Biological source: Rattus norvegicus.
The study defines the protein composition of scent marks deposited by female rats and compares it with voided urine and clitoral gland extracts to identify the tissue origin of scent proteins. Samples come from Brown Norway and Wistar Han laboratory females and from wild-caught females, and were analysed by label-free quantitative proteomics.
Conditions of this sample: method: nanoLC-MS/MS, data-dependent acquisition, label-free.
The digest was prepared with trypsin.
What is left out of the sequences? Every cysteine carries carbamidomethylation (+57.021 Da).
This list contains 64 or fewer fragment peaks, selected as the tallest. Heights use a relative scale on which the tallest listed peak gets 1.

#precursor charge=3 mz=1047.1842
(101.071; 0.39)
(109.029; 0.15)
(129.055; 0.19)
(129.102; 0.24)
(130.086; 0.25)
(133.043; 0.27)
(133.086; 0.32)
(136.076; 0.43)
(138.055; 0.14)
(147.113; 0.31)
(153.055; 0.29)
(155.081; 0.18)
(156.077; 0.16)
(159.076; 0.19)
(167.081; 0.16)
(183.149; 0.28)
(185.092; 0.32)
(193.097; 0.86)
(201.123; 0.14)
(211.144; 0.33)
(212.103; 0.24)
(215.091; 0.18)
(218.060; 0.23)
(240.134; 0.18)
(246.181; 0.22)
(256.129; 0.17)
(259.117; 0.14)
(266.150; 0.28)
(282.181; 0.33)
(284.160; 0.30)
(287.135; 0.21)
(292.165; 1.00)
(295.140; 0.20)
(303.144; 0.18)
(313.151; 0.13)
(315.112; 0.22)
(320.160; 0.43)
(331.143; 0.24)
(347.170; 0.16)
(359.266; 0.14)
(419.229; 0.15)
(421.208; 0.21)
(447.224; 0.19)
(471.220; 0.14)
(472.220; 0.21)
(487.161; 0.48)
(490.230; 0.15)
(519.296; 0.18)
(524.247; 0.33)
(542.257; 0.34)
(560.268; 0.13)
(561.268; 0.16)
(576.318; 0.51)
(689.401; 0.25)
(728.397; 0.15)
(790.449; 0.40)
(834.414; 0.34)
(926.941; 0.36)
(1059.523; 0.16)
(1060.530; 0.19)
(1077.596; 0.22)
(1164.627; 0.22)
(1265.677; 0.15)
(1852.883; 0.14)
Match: SAQTTAPSVYPLAPGCGDTTSSTVTLGCLVK (confidence 0.90)
PTMs: only the fixed ones
Chemical formula: C133H219N35O48S2
Monoisotopic mass: 3138.5213 Da
Error: +3.0 ppm
Backbone bonds with an ion: 14 of 30
Measured neutral mass: 3138.531 Da
Peptide ends: one end was not made by the enzyme
Order not fixed by the main ion series: S1-A2, T4-A6, P7-A13, P14-T19, S22-V24
Marked peaks:
(101.071; 0.39) (imm Q)
(109.029; 0.15) (?)
(129.055; 0.19) (?)
(129.102; 0.24) (y(1)-H2O)
(130.086; 0.25) (y(1)-NH3)
(133.043; 0.27) (imm C(cam))
(133.086; 0.32) (?)
(136.076; 0.43) (imm Y)
(138.055; 0.14) (?)
(147.113; 0.31) (y(1))
(153.055; 0.29) (?)
(155.081; 0.18) (?)
(156.077; 0.16) (?)
(159.076; 0.19) (b(2))
(167.081; 0.16) (?)
(183.149; 0.28) (?)
(185.092; 0.32) (?)
(193.097; 0.86) (?)
(201.123; 0.14) (?)
(211.144; 0.33) (?)
(212.103; 0.24) (?)
(215.091; 0.18) (?)
(218.060; 0.23) (?)
(240.134; 0.18) (?)
(246.181; 0.22) (y(2))
(256.129; 0.17) (internal APS)
(259.117; 0.14) (?)
(266.150; 0.28) (internal PSV-H2O)
(282.181; 0.33) (internal PLA)
(284.160; 0.30) (internal PSV)
(287.135; 0.21) (b(3))
(292.165; 1.00) (?)
(295.140; 0.20) (?)
(303.144; 0.18) (?)
(313.151; 0.13) (?)
(315.112; 0.22) (internal PGC)
(320.160; 0.43) (?)
(331.143; 0.24) (internal LGC)
(347.170; 0.16) (?)
(359.266; 0.14) (y(3))
(419.229; 0.15) (?)
(421.208; 0.21) (?)
(447.224; 0.19) (internal PSVY)
(471.220; 0.14) (b(5)-H2O)
(472.220; 0.21) (?)
(487.161; 0.48) (internal PGCGD)
(490.230; 0.15) (?)
(519.296; 0.18) (y(4))
(524.247; 0.33) (?)
(542.257; 0.34) (b(6)-H2O)
(560.268; 0.13) (b(6))
(561.268; 0.16) (?)
(576.318; 0.51) (y(5))
(689.401; 0.25) (y(6))
(728.397; 0.15) (?)
(790.449; 0.40) (y(7))
(834.414; 0.34) (?)
(926.941; 0.36) (y(18) 2+)
(1059.523; 0.16) (?)
(1060.530; 0.19) (?)
(1077.596; 0.22) (y(10))
(1164.627; 0.22) (y(11))
(1265.677; 0.15) (y(12))
(1852.883; 0.14) (y(18))